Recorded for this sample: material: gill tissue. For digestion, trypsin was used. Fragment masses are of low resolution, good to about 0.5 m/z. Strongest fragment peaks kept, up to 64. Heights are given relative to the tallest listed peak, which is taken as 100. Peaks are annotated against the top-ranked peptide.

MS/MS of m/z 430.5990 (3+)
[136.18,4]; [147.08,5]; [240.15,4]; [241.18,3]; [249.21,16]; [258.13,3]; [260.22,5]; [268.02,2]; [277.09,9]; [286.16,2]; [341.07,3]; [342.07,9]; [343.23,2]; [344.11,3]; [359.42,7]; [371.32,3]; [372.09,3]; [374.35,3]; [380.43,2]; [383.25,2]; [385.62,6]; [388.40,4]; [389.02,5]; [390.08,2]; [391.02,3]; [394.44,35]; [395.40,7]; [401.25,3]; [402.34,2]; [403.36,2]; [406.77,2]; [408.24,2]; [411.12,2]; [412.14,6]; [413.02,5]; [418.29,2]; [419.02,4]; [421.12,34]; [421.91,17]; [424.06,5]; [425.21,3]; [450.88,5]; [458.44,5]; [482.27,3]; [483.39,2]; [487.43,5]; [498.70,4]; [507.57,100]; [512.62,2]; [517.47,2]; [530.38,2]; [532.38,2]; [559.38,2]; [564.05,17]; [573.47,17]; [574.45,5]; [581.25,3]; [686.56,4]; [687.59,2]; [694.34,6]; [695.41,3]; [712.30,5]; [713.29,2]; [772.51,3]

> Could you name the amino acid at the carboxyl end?
Lysine, K.

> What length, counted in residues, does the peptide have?
It contains 11 residues.

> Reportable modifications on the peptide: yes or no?
Modifications to report: none.

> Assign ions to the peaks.
m/z 147.08: y1 +K
m/z 260.22: y2 +L
m/z 374.35: y3 +N
m/z 487.43: y4 +I
m/z 772.51: y7 +GDI
m/z 507.57: y9^2 +IK
m/z 564.05: y10^2 +L
m/z 277.09: b2 +YL
m/z 249.21: a2

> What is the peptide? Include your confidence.
YLIKGDIINLK (99%)